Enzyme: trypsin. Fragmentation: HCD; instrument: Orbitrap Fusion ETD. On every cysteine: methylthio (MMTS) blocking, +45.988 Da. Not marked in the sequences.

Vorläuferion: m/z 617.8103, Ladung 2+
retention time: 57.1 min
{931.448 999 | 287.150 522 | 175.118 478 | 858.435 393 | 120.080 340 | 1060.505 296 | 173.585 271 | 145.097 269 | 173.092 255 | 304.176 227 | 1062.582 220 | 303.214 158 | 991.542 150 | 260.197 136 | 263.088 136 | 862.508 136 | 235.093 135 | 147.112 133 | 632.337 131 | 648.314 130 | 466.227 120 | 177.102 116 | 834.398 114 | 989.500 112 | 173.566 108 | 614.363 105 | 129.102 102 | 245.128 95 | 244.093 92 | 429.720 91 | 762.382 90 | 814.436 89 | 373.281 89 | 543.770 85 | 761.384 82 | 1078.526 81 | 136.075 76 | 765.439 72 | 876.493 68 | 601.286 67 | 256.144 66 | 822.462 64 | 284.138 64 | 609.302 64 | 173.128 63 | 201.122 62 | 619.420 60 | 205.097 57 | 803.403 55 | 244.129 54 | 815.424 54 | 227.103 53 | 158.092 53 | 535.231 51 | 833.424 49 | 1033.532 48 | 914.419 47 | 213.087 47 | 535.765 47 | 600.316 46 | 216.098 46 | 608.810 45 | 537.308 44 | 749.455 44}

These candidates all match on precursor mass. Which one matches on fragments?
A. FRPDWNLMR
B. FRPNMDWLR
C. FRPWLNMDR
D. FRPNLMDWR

Candidate C. Counting the matched b and y ions gives 6 for A, 6 for B, 9 for C and 6 for D.

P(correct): 0.99
Peaks accounted for: immonium F 120.080 | y1-NH3 158.092 | y1 175.118 | int PW-CO 256.144 | int PW 284.138 | b2-NH3 287.150 | b2 304.176 | y7++ 466.227 | y4 535.231 | y8-NH3++ 535.765 | parent-H2O++ 608.810 | parent-NH3++ 609.302 | y5 648.314 | b6 814.436 | y6 834.398 | y7-NH3 914.419 | y7 931.448 | b8 1060.505